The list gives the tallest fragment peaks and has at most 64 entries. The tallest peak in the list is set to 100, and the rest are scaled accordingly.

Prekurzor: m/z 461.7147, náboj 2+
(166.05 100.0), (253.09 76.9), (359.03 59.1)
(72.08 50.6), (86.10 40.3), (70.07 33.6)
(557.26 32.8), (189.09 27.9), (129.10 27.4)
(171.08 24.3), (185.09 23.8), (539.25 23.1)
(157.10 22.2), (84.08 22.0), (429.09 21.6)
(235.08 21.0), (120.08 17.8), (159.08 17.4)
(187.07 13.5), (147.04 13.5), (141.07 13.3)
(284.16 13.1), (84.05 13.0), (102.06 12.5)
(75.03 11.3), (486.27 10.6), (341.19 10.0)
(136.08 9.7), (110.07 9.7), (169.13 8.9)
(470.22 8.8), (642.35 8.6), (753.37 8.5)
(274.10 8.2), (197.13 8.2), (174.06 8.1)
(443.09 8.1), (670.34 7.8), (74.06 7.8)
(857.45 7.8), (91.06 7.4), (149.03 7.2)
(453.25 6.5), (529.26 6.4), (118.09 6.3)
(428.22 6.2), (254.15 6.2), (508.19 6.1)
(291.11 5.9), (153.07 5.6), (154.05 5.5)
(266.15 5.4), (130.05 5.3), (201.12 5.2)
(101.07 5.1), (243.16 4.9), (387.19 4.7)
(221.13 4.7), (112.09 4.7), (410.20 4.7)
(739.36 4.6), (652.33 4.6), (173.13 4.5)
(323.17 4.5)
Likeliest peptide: SPVGSEISM[+15.9949]
Probability: 99%
Other candidates: n/a
Modified residues: oxidation on M9 | Elemental formula: C37H63N9O16S | Error: +3.8 ppm | Matched intensity: 61% | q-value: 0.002 | Organism: Homo sapiens
Fragment ions: 166.05 -> y1 | 253.09 -> y2 | 185.09 -> b2 | 284.16 -> b3 | 341.19 -> b4 | 428.22 -> b5 | 557.26 -> b6 | 670.34 -> b7 | 189.09 -> y2-CH4SO | 235.08 -> y2-H2O | 266.15 -> b3-H2O | 323.17 -> b4-H2O | 410.20 -> b5-H2O | 539.25 -> b6-H2O | 652.33 -> b7-H2O | 739.36 -> b8-H2O | 157.10 -> a2 | 529.26 -> a6 | 642.35 -> a7 | 169.13 -> PV-CO internal | 173.13 -> IS-CO internal | 197.13 -> PV internal | 201.12 -> IS internal | 254.15 -> PVG internal | 274.10 -> GSE internal | 387.19 -> GSEI internal | 470.22 -> PVGSE internal | 70.07 -> imm. P | 72.08 -> imm. V | 84.05 -> imm. E-H2O | 86.10 -> imm. L/I | 102.06 -> imm. E

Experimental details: The sample analysed here came from Homo sapiens. The sample: extract: MHC class I immunoprecipitated peptides. Enzyme: none (no digestion step). MS/MS acquired on orbitrap.